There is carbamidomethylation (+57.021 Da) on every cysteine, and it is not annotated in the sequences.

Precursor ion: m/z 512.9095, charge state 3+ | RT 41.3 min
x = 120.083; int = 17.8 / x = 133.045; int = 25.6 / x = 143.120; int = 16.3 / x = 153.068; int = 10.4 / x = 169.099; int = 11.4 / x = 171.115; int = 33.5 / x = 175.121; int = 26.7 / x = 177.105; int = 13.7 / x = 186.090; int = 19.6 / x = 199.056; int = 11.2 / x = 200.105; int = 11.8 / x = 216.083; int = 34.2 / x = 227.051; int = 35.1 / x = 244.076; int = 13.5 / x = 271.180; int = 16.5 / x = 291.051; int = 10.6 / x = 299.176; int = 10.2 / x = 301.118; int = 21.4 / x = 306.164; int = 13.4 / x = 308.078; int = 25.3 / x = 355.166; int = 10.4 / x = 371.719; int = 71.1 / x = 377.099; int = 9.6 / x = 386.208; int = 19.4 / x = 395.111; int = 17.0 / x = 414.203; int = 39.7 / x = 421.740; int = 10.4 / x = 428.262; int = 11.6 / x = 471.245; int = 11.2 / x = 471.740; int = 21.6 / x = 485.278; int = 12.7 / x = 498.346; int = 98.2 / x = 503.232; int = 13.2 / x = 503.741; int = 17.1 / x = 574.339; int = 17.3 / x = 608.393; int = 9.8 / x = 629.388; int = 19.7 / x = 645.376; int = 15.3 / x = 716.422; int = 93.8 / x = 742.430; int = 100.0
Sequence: GFSYHQDAPLDMR
Estimated probability: 60%
Could also be: none
Annotated peaks:
120.083 → imm. F
175.121 → y1
177.105 → a2
306.164 → y2

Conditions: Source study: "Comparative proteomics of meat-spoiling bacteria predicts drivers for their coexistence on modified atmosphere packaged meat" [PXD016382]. The sample: material: bacterial cells; medium: meat simulation medium; time: exponential growth phase. Protein digestion was performed with trypsin. Fragment spectra were generated by HCD and measured on Q Exactive HF-X.